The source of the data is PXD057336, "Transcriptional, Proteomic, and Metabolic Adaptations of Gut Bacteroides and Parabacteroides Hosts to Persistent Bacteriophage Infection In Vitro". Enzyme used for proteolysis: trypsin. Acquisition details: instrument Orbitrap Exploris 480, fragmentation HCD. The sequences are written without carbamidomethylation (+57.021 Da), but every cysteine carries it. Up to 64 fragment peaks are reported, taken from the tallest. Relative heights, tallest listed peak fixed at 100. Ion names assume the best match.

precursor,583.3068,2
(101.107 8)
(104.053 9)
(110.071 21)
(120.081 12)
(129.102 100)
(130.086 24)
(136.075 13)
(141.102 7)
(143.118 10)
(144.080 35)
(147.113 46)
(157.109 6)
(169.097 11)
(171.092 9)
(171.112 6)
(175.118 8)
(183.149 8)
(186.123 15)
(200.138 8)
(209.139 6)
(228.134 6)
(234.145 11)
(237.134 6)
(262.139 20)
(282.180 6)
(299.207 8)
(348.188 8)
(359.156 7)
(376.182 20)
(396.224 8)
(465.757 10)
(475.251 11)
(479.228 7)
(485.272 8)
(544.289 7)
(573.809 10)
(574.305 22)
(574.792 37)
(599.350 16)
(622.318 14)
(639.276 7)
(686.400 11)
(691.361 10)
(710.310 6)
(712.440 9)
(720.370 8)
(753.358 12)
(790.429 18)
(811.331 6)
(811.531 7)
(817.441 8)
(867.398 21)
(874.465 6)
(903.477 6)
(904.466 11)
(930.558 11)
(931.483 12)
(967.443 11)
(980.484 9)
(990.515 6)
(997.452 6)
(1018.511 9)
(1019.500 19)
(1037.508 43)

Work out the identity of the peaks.
147.113 (y1 +K) | 262.139 (y2 +D) | 376.182 (y3 +N) | 475.251 (y4 +V) | 622.318 (y5 +F) | 753.358 (y6 +M) | 867.398 (y7 +N) | 980.484 (y8 +I) | 1037.508 (y9 +G) | 186.123 (b2 +KG) | 299.207 (b3 +I) | 544.289 (b5 +NM) | 691.361 (b6 +F) | 790.429 (b7 +V) | 904.466 (b8 +N) | 1019.500 (b9 +D) | 129.102 (y1-H2O) | 130.086 (y1-NH3) | 359.156 (y3-NH3) | 169.097 (b2-NH3) | 282.180 (b3-NH3) | 396.224 (b4-NH3) | 101.107 (a1) | 574.305 (parent-H2O++) | 574.792 (parent-NH3++) | 143.118 (GI-CO internal) | 171.112 (GI internal) | 200.138 (IN-CO internal) | 228.134 (IN internal) | 104.053 (immonium M) | 120.081 (immonium F)

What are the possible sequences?
KGINMFVNDK, 0.99
Looks chimeric with: RPFTAIMGGSK (2+, m/z 582.81): 234.145 (y2) | 348.188 (y4) | 479.228 (y5) | 686.400 (b6) | 817.441 (b7) | 931.483 (b9) | 1018.511 (b10)